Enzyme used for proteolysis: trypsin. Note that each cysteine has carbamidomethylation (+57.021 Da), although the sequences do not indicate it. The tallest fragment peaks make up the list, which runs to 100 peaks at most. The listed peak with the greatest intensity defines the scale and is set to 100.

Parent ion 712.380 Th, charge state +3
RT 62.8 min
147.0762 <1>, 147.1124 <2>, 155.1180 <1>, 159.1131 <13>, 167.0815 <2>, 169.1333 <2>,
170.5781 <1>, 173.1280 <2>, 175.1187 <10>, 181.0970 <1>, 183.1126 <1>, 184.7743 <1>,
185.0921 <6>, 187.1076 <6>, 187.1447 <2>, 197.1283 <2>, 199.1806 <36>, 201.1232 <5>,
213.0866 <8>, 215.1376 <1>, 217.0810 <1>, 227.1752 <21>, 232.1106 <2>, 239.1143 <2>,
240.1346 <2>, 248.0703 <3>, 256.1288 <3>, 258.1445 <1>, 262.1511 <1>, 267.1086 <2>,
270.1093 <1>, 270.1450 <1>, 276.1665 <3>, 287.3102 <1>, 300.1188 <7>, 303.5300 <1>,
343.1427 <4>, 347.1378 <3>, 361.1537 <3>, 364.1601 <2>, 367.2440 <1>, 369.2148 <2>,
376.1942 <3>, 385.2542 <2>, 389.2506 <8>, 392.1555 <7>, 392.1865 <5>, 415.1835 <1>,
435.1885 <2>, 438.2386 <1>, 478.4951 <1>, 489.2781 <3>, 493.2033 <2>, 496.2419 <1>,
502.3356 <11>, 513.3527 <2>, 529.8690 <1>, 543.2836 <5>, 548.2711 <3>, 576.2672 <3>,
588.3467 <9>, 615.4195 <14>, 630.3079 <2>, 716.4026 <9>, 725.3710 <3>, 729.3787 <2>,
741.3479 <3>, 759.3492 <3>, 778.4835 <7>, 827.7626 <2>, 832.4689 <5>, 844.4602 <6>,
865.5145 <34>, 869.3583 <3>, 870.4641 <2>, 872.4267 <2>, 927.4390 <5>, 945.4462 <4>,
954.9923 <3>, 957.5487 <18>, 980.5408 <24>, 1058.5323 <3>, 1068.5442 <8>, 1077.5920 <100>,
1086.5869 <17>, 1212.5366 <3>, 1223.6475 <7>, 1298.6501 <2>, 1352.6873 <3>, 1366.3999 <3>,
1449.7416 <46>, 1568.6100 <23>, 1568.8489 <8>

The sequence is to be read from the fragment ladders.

The precursor ion at m/z 712.380 carries charge 3+, so its neutral mass is 2134.118 Da.

In the y series, reading runs from the C-terminus and begins at water plus a proton (19.018):
y1 175.1187: +156.1009 = R
y2 262.1511: +87.0324 = S
y3 376.1942: +114.0431 = N
y4 489.2781: +113.0839 = L/I
y5 588.3467: +99.0686 = V
y6 716.4026: +128.0559 = Q
y7 844.4602: +128.0576 = Q
y8 957.5487: +113.0885 = L/I
y9 1086.5869: +129.0382 = E
y10 1223.6475: +137.0606 = H
y11 1352.6873: +129.0398 = E
y12 1449.7416: +97.0543 = P
From the last y ion to the whole peptide (MH+): 685.38 = an unresolved gap

Putting the steps together: [685.38]PEHELQQVLNSR. This is not a full sequence. I and L are not distinguished.

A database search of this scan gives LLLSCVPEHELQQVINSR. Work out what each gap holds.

685.38: LLLSC(cam)V, 685.383 by calculation
Total: 2134.120 Da calculated, 2134.118 Da from the precursor.

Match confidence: firm
Fragment ions:
ion	m/z
y(1)	175.12
y(2)	262.15
y(3)	376.19
y(4)	489.28
y(5)	588.35
y(6)	716.40
y(7)	844.46
y(8)	957.55
y(9)	1086.59
y(10)	1223.65
y(11)	1352.69
y(12)	1449.74
y(12)(2+)	725.37
y(16)(2+)	954.99
b(2)	227.18
a(2)	199.18
int LSC-H2O	343.14
int SCV	347.14
int LSC	361.15
int PEH	364.16
int PEHE	493.20
Probably mixed in: SVEKDGLESLPDSYLILTR, 3+, precursor 712.38. Ions: b(2) 187.11, y(2) 276.17, y(3) 389.25, y(4) 502.34, y(5) 615.42, b(7) 729.38, y(6) 778.48, y(7) 865.51, b(9) 945.45, y(8) 980.54, b(10) 1058.53, y(9) 1077.59